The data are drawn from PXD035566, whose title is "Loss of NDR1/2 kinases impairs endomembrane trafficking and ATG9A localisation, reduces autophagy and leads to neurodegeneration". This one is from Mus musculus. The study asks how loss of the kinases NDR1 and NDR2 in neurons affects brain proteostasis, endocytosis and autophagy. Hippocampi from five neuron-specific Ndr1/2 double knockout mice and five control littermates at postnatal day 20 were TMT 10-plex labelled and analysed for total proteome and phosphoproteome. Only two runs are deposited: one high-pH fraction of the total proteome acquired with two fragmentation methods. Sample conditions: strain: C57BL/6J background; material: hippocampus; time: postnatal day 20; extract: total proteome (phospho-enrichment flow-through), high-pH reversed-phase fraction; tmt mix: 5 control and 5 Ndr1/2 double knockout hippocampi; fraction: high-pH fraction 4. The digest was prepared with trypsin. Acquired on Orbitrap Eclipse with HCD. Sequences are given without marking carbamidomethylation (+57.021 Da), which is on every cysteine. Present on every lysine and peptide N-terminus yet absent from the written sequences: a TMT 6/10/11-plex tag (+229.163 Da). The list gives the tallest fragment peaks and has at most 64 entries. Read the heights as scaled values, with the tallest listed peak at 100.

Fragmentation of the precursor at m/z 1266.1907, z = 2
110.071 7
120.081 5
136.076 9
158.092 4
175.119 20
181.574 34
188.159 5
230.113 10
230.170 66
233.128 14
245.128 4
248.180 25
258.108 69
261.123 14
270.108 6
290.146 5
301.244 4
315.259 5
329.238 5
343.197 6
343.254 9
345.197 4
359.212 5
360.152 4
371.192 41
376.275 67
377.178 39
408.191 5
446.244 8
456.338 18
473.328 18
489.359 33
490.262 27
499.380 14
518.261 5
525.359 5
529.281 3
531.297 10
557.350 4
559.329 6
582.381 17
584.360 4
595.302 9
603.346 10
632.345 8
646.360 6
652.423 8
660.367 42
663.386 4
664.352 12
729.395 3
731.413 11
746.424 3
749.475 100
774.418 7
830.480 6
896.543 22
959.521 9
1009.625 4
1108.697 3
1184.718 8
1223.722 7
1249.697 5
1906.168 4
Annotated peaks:
376.275,y1
473.328,y2
359.212,b1
446.244,b2
559.329,b3
646.360,b4
774.418,b5
584.360,y3-NH3
746.424,a5
120.081,imm(F)
230.170,tag ion
Putative peptide: ESLSQPGDFVLSVLNDQPK [90%]
Mods: only the fixed ones
Molecular formula: C107[13C]8H185N25[15N]2O36
Theoretical neutral mass: 2530.3685 Da
Precursor error: -0.6 ppm
Explained intensity: 20%
Cleavages seen: 7 of 18
Organism: Mus musculus
Precursor neutral mass: 2530.367 Da
Residues whose order the peaks leave open: P6-Q17